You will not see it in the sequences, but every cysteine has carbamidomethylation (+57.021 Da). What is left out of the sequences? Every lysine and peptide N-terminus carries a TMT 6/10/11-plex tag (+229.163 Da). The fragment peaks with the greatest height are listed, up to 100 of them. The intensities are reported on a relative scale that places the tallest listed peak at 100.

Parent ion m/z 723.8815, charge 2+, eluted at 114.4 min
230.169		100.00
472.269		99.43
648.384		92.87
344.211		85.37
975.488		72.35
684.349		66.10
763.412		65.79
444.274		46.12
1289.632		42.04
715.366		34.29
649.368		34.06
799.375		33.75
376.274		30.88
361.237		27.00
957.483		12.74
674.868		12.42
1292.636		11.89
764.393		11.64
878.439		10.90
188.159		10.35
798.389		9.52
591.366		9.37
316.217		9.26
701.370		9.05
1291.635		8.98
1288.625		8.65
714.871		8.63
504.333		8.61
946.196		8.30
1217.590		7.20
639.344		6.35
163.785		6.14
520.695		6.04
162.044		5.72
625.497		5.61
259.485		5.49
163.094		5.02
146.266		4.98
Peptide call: NQPN[+0.9840]DGSQK
Confidence in the match: 99%
PTMs: deamidation on N4
Monoisotopic mass: 1445.7516 Da
Precursor mass error: -2.2 ppm
Intensity explained: 76%
Bond coverage: 8 of 8
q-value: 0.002
Neutral mass: 1445.748 Da
Order taken from the database: none
Identified fragments: 230.169 is intact tag | 316.217 is a1+ | 344.211 is b1+ | 376.274 is y1+ | 444.274 is a2+ | 472.269 is b2+ | 504.333 is y2+ | 591.366 is y3+ | 648.384 is y4+ | 684.349 is b4+ | 714.871 is precursor-H2O++ | 715.366 is precursor-NH3++ | 763.412 is y5+ | 799.375 is b5+ | 878.439 is y6+ | 957.483 is y7-H2O+ | 975.488 is y7+

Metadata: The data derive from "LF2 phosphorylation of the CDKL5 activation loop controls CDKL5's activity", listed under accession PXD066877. Origin (species): Chlamydomonas reinhardtii. Proteins were subjected to digestion with trypsin. Fragmentation used: HCD.